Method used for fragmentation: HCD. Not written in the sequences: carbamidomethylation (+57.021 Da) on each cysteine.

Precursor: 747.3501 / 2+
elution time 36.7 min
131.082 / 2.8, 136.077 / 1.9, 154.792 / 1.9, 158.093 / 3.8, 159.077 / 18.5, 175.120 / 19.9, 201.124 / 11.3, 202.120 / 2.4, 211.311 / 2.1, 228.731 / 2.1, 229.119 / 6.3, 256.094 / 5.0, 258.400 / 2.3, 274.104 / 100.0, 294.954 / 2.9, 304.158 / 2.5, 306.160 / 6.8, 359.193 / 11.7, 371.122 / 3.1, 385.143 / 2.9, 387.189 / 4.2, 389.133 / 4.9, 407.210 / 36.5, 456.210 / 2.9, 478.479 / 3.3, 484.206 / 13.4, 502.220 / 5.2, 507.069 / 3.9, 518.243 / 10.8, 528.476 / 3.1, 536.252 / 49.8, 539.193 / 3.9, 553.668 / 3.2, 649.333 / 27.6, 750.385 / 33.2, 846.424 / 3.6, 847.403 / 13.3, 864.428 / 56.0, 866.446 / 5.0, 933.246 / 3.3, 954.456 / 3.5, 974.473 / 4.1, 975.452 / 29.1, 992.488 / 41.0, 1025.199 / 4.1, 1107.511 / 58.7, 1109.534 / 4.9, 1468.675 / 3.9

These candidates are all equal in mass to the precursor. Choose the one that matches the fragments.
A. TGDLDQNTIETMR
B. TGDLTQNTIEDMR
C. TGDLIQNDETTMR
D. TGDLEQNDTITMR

A, i.e. TGDLDQNTIETMR. Count of matched b and y ions: 13 for A, 6 for B, 7 for C and 7 for D.

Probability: 99%
Fragment assignments: y1 (175.120), y2 (306.160), y3 (407.210), y4 (536.252), y5 (649.333), y6 (750.385), y7 (864.428), y8 (992.488), y9 (1107.511), b2 (159.077), b3 (274.104), b4 (387.189), b5 (502.220), y1-17 (158.093), y4-18 (518.243), y7-18 (846.424), y7-17 (847.403), y8-18 (974.473), y8-17 (975.452), b3-18 (256.094), b5-18 (484.206), a2 (131.082), a4 (359.193), int(DL-28) (201.124), int(DL) (229.119)